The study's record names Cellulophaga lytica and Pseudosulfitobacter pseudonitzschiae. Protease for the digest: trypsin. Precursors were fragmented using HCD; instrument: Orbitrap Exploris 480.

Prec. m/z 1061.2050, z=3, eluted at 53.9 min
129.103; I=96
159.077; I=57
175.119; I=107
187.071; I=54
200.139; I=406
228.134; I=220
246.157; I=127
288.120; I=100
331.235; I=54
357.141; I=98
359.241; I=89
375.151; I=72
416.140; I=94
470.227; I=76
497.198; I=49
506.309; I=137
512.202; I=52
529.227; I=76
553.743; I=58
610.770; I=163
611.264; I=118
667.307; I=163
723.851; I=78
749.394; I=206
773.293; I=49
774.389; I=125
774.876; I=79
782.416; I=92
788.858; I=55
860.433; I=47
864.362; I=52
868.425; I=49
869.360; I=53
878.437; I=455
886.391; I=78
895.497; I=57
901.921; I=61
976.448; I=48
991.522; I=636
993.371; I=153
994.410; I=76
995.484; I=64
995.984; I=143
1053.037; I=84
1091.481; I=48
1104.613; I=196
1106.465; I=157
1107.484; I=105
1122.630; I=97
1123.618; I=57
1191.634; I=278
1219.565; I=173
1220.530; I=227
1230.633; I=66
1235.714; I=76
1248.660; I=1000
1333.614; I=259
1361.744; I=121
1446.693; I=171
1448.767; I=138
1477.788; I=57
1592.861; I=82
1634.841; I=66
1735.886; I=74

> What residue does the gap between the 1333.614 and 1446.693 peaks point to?
The gap equals 113.079 and corresponds to leucine or isoleucine (L/I), which has a residue mass of 113.084.

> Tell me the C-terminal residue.
Arginine (R)

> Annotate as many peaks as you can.
159.077 = internal TG; 175.119 = y1; 187.071 = internal GE; 200.139 = a2; 228.134 = b2; 246.157 = y2; 288.120 = internal TGE; 359.241 = y3; 375.151 = internal TGES; 506.309 = y4; 610.770 = b10++; 667.307 = b11++; 723.851 = b12++; 749.394 = y6; 860.433 = y7-H2O; 878.437 = y7; 901.921 = b16-H2O++; 976.448 = b8; 991.522 = y8; 995.984 = b18++; 1091.481 = b9; 1104.613 = y9; 1191.634 = y10; 1220.530 = b10; 1248.660 = y11; 1333.614 = b11; 1361.744 = y12; 1446.693 = b12; 1448.767 = y13; 1634.841 = y15; 1735.886 = y16

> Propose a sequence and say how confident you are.
NLPMKDNYDELITGESIGSLIENEFLAR
Probability correct: 0.90

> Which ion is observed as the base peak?
It is y11 at m/z 1248.660: the last 11 residues (GSLIENEFLAR), charge 1+.

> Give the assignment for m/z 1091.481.
m/z 1091.481 corresponds to b9, i.e. the first 9 residues (NLPMKDNYD), charge 1+.